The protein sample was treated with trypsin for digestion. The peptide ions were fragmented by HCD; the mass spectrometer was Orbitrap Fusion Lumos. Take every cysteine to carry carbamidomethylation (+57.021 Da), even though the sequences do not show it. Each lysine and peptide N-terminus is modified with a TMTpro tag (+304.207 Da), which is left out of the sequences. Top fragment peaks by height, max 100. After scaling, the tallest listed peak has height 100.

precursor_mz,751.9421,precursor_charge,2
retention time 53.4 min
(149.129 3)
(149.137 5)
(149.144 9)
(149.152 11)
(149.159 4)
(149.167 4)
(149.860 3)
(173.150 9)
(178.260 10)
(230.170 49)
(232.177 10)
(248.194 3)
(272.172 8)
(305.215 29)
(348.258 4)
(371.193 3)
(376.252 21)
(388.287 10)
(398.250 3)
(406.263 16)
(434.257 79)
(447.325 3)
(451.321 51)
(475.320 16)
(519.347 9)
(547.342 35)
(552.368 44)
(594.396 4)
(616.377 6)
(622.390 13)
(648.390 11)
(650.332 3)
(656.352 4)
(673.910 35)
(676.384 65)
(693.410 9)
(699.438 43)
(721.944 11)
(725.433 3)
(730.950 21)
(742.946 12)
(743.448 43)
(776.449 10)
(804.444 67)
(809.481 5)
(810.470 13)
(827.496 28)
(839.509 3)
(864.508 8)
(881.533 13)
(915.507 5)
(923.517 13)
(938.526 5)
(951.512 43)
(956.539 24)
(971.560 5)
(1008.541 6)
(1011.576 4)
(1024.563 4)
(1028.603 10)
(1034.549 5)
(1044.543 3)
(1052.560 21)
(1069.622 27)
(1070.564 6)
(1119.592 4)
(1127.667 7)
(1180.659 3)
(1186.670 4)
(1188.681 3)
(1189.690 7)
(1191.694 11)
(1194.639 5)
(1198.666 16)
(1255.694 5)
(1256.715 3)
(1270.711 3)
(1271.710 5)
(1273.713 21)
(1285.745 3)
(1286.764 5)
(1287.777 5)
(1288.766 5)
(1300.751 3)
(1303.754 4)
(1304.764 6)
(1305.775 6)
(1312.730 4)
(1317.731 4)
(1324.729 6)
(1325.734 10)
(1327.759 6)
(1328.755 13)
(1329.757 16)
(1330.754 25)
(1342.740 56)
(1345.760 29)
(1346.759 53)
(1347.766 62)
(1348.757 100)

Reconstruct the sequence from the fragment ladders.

At charge 2+, a precursor m/z of 751.9421 gives a neutral mass of 1501.870 Da.

The y series is read from the C-terminus and starts from water plus a proton (19.018):
y1 451.321: +432.303 = K(+304.21)
y2 552.368: +101.047 = T
y3 699.438: +147.070 = F
y4 827.496: +128.058 = Q
y5 956.539: +129.043 = E
y6 1069.622: +113.083 = L/I
From the end of the y ladder to the whole peptide (MH+): 433.25 = E with the terminal +304.21

The b series goes from the N-terminus, and its starting value is a proton (1.007):
b1 434.257: +433.250 = E with the terminal +304.21
b2 547.342: +113.085 = L/I
b3 676.384: +129.042 = E
b4 804.444: +128.060 = Q
b5 951.512: +147.068 = F
b6 1052.560: +101.048 = T
Remainder from the last b ion to MH+ minus water: 432.31 = K(+304.21)

Assigned peptide ELEQFTK, theoretical mass 1501.864 Da. The mass differences alone cannot distinguish L from I.

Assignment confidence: 0.99
Assignments:
y1	451.321
y2	552.368
y3	699.438
y4	827.496
y5	956.539
y6	1069.622
b1	434.257
b2	547.342
b3	676.384
b4	804.444
b5	951.512
b6	1052.560
y4-H2O	809.481
y4-NH3	810.470
y5-H2O	938.526
b6-H2O	1034.549
a1	406.263
a2	519.347
a3	648.390
a4	776.449
a5	923.517
a6	1024.563
internal LEQ	371.193
cleaved tag	305.215